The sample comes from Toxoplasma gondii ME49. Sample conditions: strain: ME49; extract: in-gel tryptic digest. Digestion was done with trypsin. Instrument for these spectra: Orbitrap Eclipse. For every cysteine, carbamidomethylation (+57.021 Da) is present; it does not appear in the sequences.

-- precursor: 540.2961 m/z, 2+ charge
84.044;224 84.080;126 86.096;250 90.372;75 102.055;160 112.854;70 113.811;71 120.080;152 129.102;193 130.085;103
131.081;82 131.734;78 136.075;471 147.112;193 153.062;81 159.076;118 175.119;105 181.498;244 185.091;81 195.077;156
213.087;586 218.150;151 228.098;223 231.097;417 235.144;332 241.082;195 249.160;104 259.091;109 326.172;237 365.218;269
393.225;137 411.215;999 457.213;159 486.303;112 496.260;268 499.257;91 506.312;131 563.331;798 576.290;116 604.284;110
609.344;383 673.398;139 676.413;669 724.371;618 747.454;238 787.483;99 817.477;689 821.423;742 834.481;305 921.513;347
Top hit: ASSSALGLAFR [high, 99%]
Elemental formula: C47H78N14O15 | Calculated mass: 1078.5771 Da | From protein: AP2 domain transcription factor AP2XII-4 (AP2XII4, A0A125YU40) | Residues whose order the peaks leave open: A1-S2, A9-F10
Assigned peaks:
* 86.10 = imm. L/I
* 120.08 = imm. F
* 131.08 = a_2
* 159.08 = b_2
* 175.12 = y_1
* 228.10 = b_3-H2O
* 393.23 = y_3
* 496.26 = y_10-NH3²⁺
* 499.26 = b_6-H2O
* 506.31 = y_4
* 563.33 = y_5
* 676.41 = y_6
* 747.45 = y_7
* 834.48 = y_8
* 921.51 = y_9
Apparently also in the isolation window: EEPDLMFAK (2+), giving y_1 147.11, y_2 218.15, b_2 259.09, y_3 365.22, y_5 609.34, y_6 724.37, y_7 821.42